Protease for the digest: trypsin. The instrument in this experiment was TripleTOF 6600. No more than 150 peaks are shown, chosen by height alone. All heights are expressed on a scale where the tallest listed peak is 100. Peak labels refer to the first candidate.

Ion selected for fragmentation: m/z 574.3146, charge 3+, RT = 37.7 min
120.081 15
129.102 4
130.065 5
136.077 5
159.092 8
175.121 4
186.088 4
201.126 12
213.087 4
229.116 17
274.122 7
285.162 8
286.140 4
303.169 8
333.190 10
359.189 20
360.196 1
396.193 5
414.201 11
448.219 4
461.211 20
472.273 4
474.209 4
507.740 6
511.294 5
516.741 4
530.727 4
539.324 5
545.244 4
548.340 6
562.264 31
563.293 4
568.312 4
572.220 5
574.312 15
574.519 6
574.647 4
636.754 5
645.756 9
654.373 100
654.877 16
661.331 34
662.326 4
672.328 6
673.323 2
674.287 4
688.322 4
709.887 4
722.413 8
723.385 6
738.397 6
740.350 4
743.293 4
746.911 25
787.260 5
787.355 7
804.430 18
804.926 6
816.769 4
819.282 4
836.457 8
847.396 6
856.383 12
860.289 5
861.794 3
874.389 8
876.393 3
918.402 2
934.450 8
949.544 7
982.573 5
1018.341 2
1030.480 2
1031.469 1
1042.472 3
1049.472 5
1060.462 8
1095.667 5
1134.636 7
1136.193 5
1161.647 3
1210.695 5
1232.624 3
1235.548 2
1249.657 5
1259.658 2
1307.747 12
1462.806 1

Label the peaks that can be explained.
359.189: y3, 472.273: y4, 722.413: y6, 982.573: y8, 1095.667: y9, 548.340: y9 2+, 1210.695: y10, 1307.747: y11, 654.373: y11 2+, 746.911: y13 2+, 804.430: y14 2+, 229.116: b2, 286.140: b3, 414.201: b4, 1249.657: b11, 129.102: y1-H2O, 539.324: y9-H2O 2+, 709.887: y12-NH3 2+, 738.397: y13-NH3 2+, 396.193: b4-H2O, 1232.624: b11-NH3, 201.126: a2, 568.312: precursor-H2O 3+, 574.312: precursor 3+, 186.088: internal GQ, 213.087: internal PD, 723.385: internal PDLFIH, 120.081: imm. F, 360.196: y3 M+1, 574.647: precursor 3+ M+1, 654.877: y11 2+ M+1, 804.926: y14 2+ M+1

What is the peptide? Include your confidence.
LDGQPDLFIHIIPDK, 99%

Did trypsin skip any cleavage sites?
There are none.

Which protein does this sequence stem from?
Heat shock cognate protein (CEY00_Acc26013, A0A2R6PQB8), residues 57 to 71.

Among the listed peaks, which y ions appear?
y3, y4, y6, y8, y9, y10, y11, y13 and y14.